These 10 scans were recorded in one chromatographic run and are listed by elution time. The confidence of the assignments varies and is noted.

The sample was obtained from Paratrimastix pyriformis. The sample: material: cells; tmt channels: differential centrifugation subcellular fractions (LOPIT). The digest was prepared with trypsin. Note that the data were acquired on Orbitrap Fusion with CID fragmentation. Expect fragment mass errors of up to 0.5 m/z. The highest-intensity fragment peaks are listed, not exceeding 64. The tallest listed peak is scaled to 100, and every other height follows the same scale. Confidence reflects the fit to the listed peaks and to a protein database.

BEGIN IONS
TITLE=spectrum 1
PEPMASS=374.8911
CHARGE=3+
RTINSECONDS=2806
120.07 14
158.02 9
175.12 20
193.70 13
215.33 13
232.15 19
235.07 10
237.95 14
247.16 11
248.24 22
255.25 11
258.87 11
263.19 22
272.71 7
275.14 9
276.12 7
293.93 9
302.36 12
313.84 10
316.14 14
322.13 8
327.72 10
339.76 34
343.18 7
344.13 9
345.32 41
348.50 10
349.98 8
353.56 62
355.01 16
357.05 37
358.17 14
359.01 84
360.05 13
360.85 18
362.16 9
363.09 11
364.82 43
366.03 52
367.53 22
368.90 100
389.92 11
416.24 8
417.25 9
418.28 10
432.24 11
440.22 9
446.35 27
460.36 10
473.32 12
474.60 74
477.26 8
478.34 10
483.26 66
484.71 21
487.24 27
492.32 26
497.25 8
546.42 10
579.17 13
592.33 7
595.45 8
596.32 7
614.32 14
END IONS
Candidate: [+229.1629]-RASSFLGR
Probability: 90%
Molecular formula: C46[13C]4H84N15[15N]O13 | Species: Paratrimastix pyriformis | Neutral mass: 1121.651 Da
Annotated peaks: 175.12 [y1 +R]; 232.15 [y2 +G]; 345.32 [y3 +L]; 492.32 [y4 +F]; 272.71 [b3^2 +[+229.1629]-RAS]; 316.14 [b4^2 +S]; 389.92 [b5^2 +F]; 446.35 [b6^2 +L]; 474.60 [b7^2 +G]; 368.90 [precursor-H2O^3]; 120.07 [imm(F)]

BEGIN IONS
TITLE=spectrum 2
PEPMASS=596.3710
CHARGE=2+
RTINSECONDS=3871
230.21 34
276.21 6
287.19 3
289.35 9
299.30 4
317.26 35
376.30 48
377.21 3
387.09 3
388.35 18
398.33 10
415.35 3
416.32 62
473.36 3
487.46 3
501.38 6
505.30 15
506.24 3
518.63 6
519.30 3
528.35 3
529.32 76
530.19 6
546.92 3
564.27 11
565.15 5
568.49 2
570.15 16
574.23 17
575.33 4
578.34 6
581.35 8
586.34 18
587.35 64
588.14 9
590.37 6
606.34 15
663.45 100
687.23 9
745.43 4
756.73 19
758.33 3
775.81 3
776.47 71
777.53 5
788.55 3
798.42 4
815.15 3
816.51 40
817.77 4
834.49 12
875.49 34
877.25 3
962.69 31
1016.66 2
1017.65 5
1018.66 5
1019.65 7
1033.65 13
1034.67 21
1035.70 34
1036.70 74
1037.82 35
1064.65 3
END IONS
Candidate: [+229.1629]-SVIGTEK[+229.1629]
Probability: 95%
Molecular formula: C47[13C]8H96N10[15N]2O16 | Species: Paratrimastix pyriformis | Neutral mass: 1190.727 Da
Annotated peaks: 376.30 [y1 +K[+229.1629]]; 505.30 [y2 +E]; 606.34 [y3 +T]; 663.45 [y4 +G]; 776.47 [y5 +I]; 875.49 [y6 +V]; 317.26 [b1 +[+229.1629]-S]; 416.32 [b2 +V]; 529.32 [b3 +I]; 586.34 [b4 +G]; 816.51 [b6 +TE]; 398.33 [b2-H2O]; 568.49 [b4-H2O]; 798.42 [b6-H2O]; 289.35 [a1]; 388.35 [a2]; 501.38 [a3]; 587.35 [precursor-H2O^2]; 377.21 [y1+i]; 506.24 [y2+i]; 530.19 [b3+i]; 777.53 [y5+i]

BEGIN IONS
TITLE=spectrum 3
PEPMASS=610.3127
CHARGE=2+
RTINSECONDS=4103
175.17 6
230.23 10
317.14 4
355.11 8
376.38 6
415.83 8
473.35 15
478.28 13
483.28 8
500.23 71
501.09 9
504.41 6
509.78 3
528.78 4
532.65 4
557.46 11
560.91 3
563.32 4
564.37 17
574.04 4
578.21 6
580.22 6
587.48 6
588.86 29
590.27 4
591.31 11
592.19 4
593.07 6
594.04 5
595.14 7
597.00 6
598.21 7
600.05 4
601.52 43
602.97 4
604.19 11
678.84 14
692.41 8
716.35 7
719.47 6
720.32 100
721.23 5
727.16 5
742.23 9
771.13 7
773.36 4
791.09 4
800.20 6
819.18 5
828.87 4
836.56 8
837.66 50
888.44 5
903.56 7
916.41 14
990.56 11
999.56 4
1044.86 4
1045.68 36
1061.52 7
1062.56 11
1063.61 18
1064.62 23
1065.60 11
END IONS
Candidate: not identified
Neutral mass: 1218.611 Da

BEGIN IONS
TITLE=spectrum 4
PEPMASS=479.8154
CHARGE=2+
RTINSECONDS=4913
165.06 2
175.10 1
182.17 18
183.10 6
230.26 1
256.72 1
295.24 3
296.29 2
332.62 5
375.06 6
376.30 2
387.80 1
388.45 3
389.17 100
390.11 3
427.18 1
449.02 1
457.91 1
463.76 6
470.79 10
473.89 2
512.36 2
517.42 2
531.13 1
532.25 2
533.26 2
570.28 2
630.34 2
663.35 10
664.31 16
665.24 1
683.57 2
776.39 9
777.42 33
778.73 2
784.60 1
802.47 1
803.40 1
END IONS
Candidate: [+229.1629]-VLGALTR
Probability: 75%
Neutral mass: 957.616 Da
Annotated peaks: 389.17 [y3 +LTR]; 570.28 [b4]; 683.57 [b5 +L]; 470.79 [precursor-H2O^2]; 390.11 [y3+i]

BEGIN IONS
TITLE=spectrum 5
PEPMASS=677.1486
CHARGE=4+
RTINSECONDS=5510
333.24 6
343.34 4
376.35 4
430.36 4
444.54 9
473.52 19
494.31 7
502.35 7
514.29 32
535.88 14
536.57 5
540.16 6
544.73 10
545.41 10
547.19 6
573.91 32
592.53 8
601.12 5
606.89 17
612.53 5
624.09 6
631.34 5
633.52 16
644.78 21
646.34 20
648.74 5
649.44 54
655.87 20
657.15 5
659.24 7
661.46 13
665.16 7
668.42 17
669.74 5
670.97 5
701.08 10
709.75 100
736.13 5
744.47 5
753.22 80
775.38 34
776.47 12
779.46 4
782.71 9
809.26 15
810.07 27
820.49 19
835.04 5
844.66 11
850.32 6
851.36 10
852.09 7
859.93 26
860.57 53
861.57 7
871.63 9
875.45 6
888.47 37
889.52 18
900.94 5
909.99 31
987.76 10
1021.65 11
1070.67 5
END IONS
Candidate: [+229.1629]-TVTDELVTLSPAGPK[+229.1629]PNRPVR
Probability: 98%
Molecular formula: C114[13C]8H207N31[15N]2O35 | Species: Paratrimastix pyriformis | Neutral mass: 2704.565 Da
Annotated peaks: 709.75 [y11^2]; 473.52 [y11^3]; 753.22 [y12^2 +S]; 859.93 [y14^2 +TL]; 573.91 [y14^3]; 909.99 [y15^2 +V]; 606.89 [y15^3]; 430.36 [b2 +[+229.1629]-TV]; 646.34 [b4 +TD]; 775.38 [b5 +E]; 888.47 [b6 +L]; 844.66 [b20^3]; 1021.65 [y17-H2O^2]; 1070.67 [b8-H2O]; 644.78 [b10^2 or y16^3]; 776.47 [b5+i]; 889.52 [b6+i]

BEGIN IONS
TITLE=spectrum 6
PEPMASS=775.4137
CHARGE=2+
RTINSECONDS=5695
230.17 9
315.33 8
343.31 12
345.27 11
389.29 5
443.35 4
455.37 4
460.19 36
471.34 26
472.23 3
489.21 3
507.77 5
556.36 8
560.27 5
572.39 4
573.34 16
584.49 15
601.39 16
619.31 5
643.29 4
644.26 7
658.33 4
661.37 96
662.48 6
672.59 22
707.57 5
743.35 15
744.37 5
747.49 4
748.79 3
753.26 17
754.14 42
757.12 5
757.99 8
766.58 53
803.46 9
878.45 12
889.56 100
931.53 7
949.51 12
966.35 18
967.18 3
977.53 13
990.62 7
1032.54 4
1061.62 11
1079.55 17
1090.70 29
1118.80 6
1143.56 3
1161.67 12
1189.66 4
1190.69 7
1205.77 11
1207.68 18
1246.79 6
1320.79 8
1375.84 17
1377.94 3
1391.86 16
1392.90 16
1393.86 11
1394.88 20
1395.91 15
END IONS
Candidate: [+229.1629]-DDIVMQTELTR
Probability: 90%
Molecular formula: C62[13C]4H113N16[15N]O23S | Species: Paratrimastix pyriformis | Neutral mass: 1548.813 Da
Annotated peaks: 389.29 [y3 +LTR]; 619.31 [y5 +TE]; 747.49 [y6 +Q]; 878.45 [y7 +M]; 977.53 [y8 +V]; 1090.70 [y9 +I]; 1205.77 [y10 +D]; 345.27 [b1 +[+229.1629]-D]; 460.19 [b2 +D]; 573.34 [b3 +I]; 672.59 [b4 +V]; 803.46 [b5 +M]; 931.53 [b6 +Q]; 1032.54 [b7 +T]; 1161.67 [b8 +E]; 1375.84 [b10 +LT]; 601.39 [y5-H2O]; 556.36 [b3-NH3]; 1143.56 [b8-H2O]; 1246.79 [a9]; 766.58 [precursor-H2O^2]

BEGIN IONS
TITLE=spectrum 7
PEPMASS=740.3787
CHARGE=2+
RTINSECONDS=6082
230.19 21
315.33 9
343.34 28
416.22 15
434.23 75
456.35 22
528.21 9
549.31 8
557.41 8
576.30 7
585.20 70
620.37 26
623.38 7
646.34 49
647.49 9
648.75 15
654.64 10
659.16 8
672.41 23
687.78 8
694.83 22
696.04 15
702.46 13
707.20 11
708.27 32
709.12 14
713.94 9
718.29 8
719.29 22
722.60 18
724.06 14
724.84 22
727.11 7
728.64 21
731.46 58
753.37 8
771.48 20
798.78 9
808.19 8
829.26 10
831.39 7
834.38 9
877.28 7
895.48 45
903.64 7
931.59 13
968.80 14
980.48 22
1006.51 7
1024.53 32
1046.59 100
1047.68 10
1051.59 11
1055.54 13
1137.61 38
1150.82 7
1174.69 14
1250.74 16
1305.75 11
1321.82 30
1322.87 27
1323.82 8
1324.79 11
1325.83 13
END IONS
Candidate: unknown
Neutral mass: 1478.743 Da

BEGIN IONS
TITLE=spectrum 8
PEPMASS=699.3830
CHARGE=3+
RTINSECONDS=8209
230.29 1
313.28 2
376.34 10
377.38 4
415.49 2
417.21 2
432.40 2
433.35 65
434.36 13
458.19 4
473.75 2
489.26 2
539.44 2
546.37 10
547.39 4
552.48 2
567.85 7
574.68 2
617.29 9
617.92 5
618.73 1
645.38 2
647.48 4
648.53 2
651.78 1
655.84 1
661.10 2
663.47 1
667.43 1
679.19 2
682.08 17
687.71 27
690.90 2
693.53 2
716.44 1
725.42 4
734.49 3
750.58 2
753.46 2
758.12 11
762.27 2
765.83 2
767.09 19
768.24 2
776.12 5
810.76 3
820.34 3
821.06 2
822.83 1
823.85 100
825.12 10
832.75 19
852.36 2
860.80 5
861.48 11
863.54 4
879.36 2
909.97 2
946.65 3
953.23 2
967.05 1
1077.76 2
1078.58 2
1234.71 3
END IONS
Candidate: [+229.1629]-VLGMMGGAMGVESTLGK[+229.1629]
Probability: 99%
Molecular formula: C84[13C]8H160N20[15N]2O26S3 | Species: Paratrimastix pyriformis | Neutral mass: 2095.127 Da
Annotated peaks: 376.34 [y1 +K[+229.1629]]; 433.35 [y2 +G]; 546.37 [y3 +L]; 647.48 [y4 +T]; 734.49 [y5 +S]; 863.54 [y6 +E]; 946.65 [b8]; 473.75 [b8^2]; 567.85 [b10^2 +MG]; 617.29 [b11^2 +V]; 682.08 [b12^2 +E]; 776.12 [b14^2 +ST]; 832.75 [b15^2 +L]; 767.09 [b14-H2O^2]; 823.85 [b15-H2O^2]; 377.38 [y1+i]; 434.36 [y2+i]; 547.39 [y3+i]; 648.53 [y4+i]

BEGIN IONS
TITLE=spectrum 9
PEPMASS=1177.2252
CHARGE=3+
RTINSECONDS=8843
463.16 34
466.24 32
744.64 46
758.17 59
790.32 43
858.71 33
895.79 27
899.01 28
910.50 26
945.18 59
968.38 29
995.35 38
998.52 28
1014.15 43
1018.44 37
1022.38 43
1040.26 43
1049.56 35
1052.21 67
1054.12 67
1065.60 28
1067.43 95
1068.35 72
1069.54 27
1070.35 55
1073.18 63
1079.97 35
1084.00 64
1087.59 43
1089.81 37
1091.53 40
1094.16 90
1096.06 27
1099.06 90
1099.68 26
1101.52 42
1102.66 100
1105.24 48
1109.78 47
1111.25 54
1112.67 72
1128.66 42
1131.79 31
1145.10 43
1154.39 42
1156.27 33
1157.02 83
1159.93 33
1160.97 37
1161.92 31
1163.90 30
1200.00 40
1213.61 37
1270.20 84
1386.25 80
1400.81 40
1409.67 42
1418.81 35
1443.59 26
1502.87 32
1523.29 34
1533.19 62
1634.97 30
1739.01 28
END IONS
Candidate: no confident match
Neutral mass: 3528.654 Da

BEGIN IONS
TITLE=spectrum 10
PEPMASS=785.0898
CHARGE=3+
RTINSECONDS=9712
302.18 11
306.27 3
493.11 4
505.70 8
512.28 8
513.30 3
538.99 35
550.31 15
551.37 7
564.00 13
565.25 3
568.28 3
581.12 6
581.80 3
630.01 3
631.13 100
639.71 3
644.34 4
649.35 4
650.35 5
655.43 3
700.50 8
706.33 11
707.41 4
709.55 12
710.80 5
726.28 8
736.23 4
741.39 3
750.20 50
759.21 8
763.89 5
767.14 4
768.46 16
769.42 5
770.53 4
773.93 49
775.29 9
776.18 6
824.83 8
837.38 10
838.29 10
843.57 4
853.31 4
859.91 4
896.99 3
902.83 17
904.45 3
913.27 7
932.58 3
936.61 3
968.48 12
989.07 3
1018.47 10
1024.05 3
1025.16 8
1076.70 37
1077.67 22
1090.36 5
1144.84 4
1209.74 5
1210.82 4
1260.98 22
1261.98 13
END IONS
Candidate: [+229.1629]-TLSLAQTTVGDTVMGVMLMR
Probability: 90%
Molecular formula: C97[13C]4H178N25[15N]O31S3 | Species: Paratrimastix pyriformis | Neutral mass: 2352.248 Da
Annotated peaks: 306.27 [y2 +MR]; 550.31 [y4 +ML]; 649.35 [y5 +V]; 706.33 [y6 +G]; 837.38 [y7 +M]; 936.61 [y8 +V]; 1209.74 [y11 +GDT]; 644.34 [b4]; 843.57 [b6 +AQ]; 1144.84 [b9 +TTV]; 709.55 [b12^2 +GDT]; 968.48 [b17^2]; 631.13 [y5-H2O]; 750.20 [b13-H2O^2]; 902.83 [b16^2 or y17-H2O^2]; 707.41 [y6+i]; 1210.82 [y11+i]